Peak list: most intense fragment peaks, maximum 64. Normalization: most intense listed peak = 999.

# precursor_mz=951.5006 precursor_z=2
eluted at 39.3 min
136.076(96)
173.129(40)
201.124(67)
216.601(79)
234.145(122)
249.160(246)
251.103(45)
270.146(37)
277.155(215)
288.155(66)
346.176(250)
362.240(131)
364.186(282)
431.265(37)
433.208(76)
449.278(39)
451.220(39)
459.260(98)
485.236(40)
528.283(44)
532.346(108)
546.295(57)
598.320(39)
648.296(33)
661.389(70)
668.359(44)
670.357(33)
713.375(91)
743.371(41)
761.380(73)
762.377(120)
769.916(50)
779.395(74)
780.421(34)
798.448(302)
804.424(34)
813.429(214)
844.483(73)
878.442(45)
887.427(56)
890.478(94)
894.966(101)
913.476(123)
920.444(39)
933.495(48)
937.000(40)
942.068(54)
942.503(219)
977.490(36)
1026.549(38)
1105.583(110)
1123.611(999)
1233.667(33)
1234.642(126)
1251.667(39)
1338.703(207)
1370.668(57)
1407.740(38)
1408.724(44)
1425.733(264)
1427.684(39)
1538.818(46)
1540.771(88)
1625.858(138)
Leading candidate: IYSLSSQPIDHEGIKSK (99%)
Calculated mass: 1900.9894 Da
Precursor error: -1.5 ppm
Explained intensity: 81%
Bonds covered: 16 of 16
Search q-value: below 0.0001
Measured neutral mass: 1900.987 Da
Residues the ladder does not order: none
Matched peaks: 234.145 y2+, 362.240 y3+, 532.346 y5+, 661.389 y6+, 798.448 y7+, 913.476 y8+, 1026.549 y9+, 1123.611 y10+, 1251.667 y11+, 1338.703 y12+, 1425.733 y13+, 713.375 y13++, 1538.818 y14+, 769.916 y14++, 1625.858 y15+, 813.429 y15++, 894.966 y16++, 277.155 b2+, 364.186 b3+, 779.395 b7+, 1370.668 b12+, 1427.684 b13+, 1540.771 b14+, 878.442 b16++, 1233.667 y11-H2O+, 1234.642 y11-NH3+, 804.424 y15-H2O++, 346.176 b3-H2O+, 459.260 b4-H2O+, 546.295 b5-H2O+, 761.380 b7-H2O+, 249.160 a2+, 942.503 prec-H2O++, 173.129 int(SL-CO), 201.124 int(SL), 251.103 int(YS), 270.146 int(SLS-H2O), 288.155 int(SLS), 451.220 int(YSLS), 136.076 Y immonium

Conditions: Taxonomy: Mus musculus. Conditions of this sample: strain: NRAS-mutated mouse melanoma cells; material: cultured melanoma cells; medium: HAM F-12 with 10% fetal bovine serum; extract: anti-ARAF immunoprecipitation, on-bead tryptic digest. Protein digestion was performed with trypsin. Which instrument and fragmentation? Q Exactive HF-X and HCD.